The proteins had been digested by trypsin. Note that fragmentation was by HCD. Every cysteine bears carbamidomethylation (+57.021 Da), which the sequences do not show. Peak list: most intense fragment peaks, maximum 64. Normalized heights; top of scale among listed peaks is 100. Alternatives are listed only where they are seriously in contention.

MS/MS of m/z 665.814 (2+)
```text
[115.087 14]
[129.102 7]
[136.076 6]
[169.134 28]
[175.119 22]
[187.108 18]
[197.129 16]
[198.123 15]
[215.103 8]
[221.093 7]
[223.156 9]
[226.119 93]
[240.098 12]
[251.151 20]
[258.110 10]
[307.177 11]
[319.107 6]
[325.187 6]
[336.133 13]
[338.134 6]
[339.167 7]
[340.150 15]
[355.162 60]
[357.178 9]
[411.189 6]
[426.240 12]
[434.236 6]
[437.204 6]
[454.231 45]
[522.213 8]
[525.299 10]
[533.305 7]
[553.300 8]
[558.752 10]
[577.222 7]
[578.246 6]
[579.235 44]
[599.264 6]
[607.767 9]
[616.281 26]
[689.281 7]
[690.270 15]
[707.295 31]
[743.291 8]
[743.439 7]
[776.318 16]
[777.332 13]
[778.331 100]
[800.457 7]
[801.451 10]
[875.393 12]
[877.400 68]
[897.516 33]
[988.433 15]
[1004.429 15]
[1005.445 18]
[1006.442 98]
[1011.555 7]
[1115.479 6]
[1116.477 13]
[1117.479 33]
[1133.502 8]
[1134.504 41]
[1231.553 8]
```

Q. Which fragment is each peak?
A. [(169.134, "a2"), (175.119, "y1"), (197.129, "b2"), (198.123, "internal PQ-CO"), (226.119, "internal PQ"), (240.098, "internal QE-H2O"), (258.110, "internal QE"), (307.177, "b3-H2O"), (325.187, "b3"), (339.167, "internal QEV-H2O"), (355.162, "internal PQE"), (357.178, "internal QEV"), (437.204, "b4-NH3"), (454.231, "b4"), (553.300, "b5"), (558.752, "y9-H2O++"), (578.246, "y4"), (607.767, "y10-NH3++"), (616.281, "y10++"), (690.270, "y5-NH3"), (707.295, "y5"), (778.331, "y6"), (877.400, "y7"), (988.433, "y8-H2O"), (1006.442, "y8"), (1117.479, "y9-NH3"), (1134.504, "y9"), (1231.553, "y10")]

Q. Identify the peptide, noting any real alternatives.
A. VPQEVAQ(deam)GWCR
ID confidence: high, 99%

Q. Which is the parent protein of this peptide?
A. Ras-related protein Rab-7b (RAB7B, Q96AH8), residues 133 to 143.

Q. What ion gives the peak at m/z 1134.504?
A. m/z 1134.504 is identified as y9, representing the last 9 residues (QEVAQGWCR), charge 1+.

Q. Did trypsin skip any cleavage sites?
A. No missed sites.

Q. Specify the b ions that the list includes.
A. b2, b3, b4 and b5.